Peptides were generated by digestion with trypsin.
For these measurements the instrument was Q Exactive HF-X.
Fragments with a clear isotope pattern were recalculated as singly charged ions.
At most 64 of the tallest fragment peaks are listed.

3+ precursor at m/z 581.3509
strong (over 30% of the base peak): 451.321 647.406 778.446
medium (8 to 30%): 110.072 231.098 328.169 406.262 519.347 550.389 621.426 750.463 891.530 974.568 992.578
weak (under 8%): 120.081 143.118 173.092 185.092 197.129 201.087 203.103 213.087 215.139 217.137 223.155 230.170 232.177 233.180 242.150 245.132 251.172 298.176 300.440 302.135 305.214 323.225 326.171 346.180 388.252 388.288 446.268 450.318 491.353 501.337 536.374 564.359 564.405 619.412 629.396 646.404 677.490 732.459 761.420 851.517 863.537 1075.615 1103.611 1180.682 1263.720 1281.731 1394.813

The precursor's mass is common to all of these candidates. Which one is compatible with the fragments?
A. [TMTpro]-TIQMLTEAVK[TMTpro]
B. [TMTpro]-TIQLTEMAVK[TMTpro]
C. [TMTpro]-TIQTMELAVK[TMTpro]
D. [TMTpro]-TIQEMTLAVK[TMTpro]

[TMTpro]-TIQMLTEAVK[TMTpro], choice A.

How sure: almost certain
Fragment assignments: int. EA-28 = 173.092; int. LT-18 = 197.129; int. EA = 201.087; int. TE-28 = 203.103; int. TE-18 = 213.087; int. LT = 215.139; int. ML-28 = 217.137; int. TE = 231.098; int. IQ = 242.150; int. ML = 245.132; int. TEA = 302.135; cleaved tag = 305.214; int. MLT-18 = 328.169; int. MLT = 346.180; b1 = 406.262; y9^3 = 446.268; y1 = 451.321; a2 = 491.353; b2-18 = 501.337; b2 = 519.347; y2 = 550.389; a3 = 619.412; y3 = 621.426; b3-18 = 629.396; b3 = 647.406; y4-18 = 732.459; y4 = 750.463; b4-17 = 761.420; b4 = 778.446; y5 = 851.517; a5 = 863.537; b5 = 891.530; b6-18 = 974.568; b6 = 992.578; b7-18 = 1103.611